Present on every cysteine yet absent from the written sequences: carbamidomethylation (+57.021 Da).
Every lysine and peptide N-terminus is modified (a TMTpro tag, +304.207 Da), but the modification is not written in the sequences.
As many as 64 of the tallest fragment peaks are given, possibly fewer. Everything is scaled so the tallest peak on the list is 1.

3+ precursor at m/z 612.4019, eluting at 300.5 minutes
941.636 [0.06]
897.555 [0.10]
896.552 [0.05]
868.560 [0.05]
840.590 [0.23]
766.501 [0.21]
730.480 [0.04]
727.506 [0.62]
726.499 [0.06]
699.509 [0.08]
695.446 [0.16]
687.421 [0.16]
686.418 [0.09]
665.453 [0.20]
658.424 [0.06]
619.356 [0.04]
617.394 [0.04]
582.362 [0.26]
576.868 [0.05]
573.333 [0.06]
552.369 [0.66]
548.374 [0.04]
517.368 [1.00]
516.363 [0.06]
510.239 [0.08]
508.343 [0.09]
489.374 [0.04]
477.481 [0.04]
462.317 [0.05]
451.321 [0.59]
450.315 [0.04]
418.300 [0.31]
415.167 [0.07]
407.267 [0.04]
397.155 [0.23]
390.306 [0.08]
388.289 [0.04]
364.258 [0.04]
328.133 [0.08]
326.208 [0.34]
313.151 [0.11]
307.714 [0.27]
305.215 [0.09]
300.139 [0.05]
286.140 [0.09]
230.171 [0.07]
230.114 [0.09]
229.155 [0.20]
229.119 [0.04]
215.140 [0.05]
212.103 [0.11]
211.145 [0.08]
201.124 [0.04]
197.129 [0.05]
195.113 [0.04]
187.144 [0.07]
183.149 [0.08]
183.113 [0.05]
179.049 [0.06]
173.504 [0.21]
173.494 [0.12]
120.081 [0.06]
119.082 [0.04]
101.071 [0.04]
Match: LVPILTQTLTK [0.99]
Molecular formula: C73[13C]14H153N15[15N]4O22 | Precursor mass error: +2.7 ppm | Protein: Importin subunit beta-1 (Kpnb1, P70168) | Termini: one end was not made by the enzyme | Stretches of unproven order: P3-I4
Interpreted peaks:
101.07	immonium Q
183.15	PI-CO internal
187.14	LT-CO internal
197.13	VP internal
211.15	PI internal
212.10	TQ-H2O internal
215.14	LT internal
230.11	TQ internal
305.22	intact tag
390.31	a1
418.30	b1
451.32	y1
489.37	a2
517.37	b2
552.37	y2
665.45	y3
699.51	a4
727.51	b4
766.50	y4
840.59	b5
941.64	b6

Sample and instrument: Taxon: Mus musculus. The sample was digested using trypsin. Instrument = Orbitrap Fusion; fragmentation = HCD.